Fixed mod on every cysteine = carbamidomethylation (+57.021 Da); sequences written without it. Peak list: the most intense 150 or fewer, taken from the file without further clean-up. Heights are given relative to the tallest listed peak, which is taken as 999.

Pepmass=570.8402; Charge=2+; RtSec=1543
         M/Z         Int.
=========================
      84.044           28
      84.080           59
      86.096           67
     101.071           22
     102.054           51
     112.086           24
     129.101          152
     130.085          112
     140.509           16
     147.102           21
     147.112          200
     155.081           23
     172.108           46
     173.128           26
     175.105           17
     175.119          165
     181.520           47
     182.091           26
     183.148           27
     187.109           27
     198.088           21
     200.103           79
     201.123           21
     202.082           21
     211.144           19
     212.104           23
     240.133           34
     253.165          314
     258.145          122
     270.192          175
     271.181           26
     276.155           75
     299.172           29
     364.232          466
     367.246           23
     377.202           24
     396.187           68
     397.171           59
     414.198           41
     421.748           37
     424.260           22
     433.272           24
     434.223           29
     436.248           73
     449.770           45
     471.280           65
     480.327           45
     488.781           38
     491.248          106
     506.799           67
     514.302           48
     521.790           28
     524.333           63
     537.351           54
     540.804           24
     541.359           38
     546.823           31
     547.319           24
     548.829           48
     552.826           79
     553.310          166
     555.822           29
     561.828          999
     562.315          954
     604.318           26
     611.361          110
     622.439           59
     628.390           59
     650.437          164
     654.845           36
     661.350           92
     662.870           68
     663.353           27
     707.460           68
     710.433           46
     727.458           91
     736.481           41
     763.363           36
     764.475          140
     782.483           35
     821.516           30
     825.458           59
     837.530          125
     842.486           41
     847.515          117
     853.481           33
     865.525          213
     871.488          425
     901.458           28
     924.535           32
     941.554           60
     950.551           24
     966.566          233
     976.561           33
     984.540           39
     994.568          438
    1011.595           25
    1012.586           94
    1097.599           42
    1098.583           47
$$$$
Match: LRPIGIGGTEK
Match confidence: confident, 99%
Modified residues: none
Theoretical neutral mass: 1139.6663 Da
Explained intensity: 53%
Protein: Rhoptry kinase family protein ROP26 (Incomplete catalytic triad) (ROP26, A0A125YSW0)
Position in protein: 89-99
Taxon: Toxoplasma gondii
Precursor neutral mass: 1139.666 Da
Annotation:
84.044: E-H2O immonium
84.080: K-NH3 immonium
86.096: L/I immonium
102.054: E immonium
112.086: R-NH3 immonium
129.101: y1-H2O
130.085: y1-NH3
147.112: y1
183.148: internal PI-CO
211.144: internal PI
253.165: b2-NH3
258.145: y2-H2O
270.192: b2
276.155: y2
367.246: b3
377.202: y3
424.260: b9-H2O 2+
433.272: b9 2+
434.223: y4
436.248: y9 2+
480.327: b4
488.781: b10-H2O 2+
491.248: y5
514.302: y10 2+
537.351: b5
561.828: prec-H2O 2+
604.318: y6
622.439: a6
650.437: b6
661.350: y7
707.460: b7
736.481: a8
764.475: b8
837.530: a9
847.515: b9-H2O
853.481: y9-H2O
865.525: b9
871.488: y9
976.561: b10-H2O
994.568: b10

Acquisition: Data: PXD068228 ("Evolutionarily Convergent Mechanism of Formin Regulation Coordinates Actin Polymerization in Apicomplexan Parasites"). Sample origin: Toxoplasma gondii ME49. Sample details: strain: ME49; extract: in-gel tryptic digest. The digesting enzyme was trypsin. The spectra were recorded on Orbitrap Eclipse.